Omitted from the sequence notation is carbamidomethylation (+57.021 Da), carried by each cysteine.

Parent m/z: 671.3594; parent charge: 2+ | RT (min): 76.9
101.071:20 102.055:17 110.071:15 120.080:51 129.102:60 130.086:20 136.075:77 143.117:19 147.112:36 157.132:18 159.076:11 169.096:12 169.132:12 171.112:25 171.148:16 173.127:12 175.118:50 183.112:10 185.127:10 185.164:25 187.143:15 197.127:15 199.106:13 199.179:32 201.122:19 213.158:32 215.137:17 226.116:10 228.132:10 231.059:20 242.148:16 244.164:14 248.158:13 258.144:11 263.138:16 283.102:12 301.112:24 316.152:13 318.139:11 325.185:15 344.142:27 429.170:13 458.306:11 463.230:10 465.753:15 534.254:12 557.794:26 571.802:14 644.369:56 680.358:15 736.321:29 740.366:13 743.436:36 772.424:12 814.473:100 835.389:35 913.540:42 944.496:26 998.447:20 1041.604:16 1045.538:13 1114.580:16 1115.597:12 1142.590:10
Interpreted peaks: y8 at 814.47 | y6 at 644.37 | y1 at 175.12 | y9 at 913.54 | y7 at 743.44 | b3 at 301.11 | Imm-Q at 101.07 | Imm-E at 102.06 | y10 at 1041.60 | b4 at 429.17 | b3-18 at 283.10 | y4 at 458.31 | AVG internal at 228.13
Top hit: DGQQVAVGEVLAR
P(correct): 0.99
Mods: none
Molecular formula: C56H96N18O20
Theoretical neutral mass: 1340.7048 Da
Measured neutral mass: 1340.704 Da
Stretches of unproven order: D1-Q3, G8-E9, V10-A12

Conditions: Enzymatic digestion was performed using trypsin. Spectra were recorded on Q Exactive Plus using HCD fragmentation.